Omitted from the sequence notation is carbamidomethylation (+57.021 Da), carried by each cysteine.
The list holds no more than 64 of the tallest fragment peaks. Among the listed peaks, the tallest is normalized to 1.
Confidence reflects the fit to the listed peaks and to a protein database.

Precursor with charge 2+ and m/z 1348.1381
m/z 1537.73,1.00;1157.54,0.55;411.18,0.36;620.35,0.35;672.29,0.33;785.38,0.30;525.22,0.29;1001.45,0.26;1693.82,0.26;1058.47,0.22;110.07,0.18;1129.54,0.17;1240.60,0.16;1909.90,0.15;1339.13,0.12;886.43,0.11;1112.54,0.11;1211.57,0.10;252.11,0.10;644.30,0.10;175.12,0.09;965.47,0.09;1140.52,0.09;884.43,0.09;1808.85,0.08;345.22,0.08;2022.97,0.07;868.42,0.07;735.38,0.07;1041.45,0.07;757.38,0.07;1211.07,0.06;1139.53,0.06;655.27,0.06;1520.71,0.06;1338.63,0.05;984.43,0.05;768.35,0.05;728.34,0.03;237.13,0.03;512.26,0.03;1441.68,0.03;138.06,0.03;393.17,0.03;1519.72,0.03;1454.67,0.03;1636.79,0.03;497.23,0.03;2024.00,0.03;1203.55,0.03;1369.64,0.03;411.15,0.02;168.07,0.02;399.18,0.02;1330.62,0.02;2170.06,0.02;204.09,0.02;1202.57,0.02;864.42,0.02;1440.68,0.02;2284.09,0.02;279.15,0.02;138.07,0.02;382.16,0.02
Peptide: CLHNFLTDGVPAEGAFTEDFQGLR picked at isotope +1
Estimated probability: 90%
Other contenders: n/a
Modifications: only the fixed ones
Monoisotopic mass: 2693.2544 Da
Protein: Gasdermin-D (GSDMD, P57764)
Residues: 268-291
Peak annotations: y_14 = 1537.73; b_10 = 1157.54; b_3 = 411.18; y_5 = 620.35; b_5 = 672.29; b_6 = 785.38; b_4 = 525.22; b_8 = 1001.45; y_16 = 1693.82; b_9 = 1058.47; imm H = 110.07; a_10 = 1129.54; y_11 = 1240.60; y_18 = 1909.90; prec-NH3++ = 1339.13; b_7 = 886.43; y_9 = 1112.54; y_22++ M+1 = 1211.57; internal HN = 252.11; a_5 = 644.30; y_1 = 175.12; y_8 = 965.47; b_10-NH3 = 1140.52; y_17 = 1808.85; y_3 = 345.22; y_19 = 2022.97; b_7-H2O = 868.42; y_6 = 735.38; b_9-NH3 = 1041.45; a_6 = 757.38; y_22++ = 1211.07; b_10-H2O = 1139.53; b_5-NH3 = 655.27; y_14-NH3 = 1520.71; prec-H2O++ = 1338.63; b_8-NH3 = 984.43; b_6-NH3 = 768.35; internal LHNF = 512.26; y_13 M+1 = 1441.68; b_3-H2O = 393.17; y_14-H2O = 1519.72; b_13 = 1454.67; y_15 = 1636.79; a_4 = 497.23; y_12 = 1369.64; internal HNF = 399.18; y_20 = 2170.06; y_22-NH3++ = 1202.57; y_7 = 864.42; y_13 = 1440.68; y_21 = 2284.09

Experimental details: Organism(s): Homo sapiens. Enzymatic digestion was performed using trypsin. Precursors were fragmented using HCD.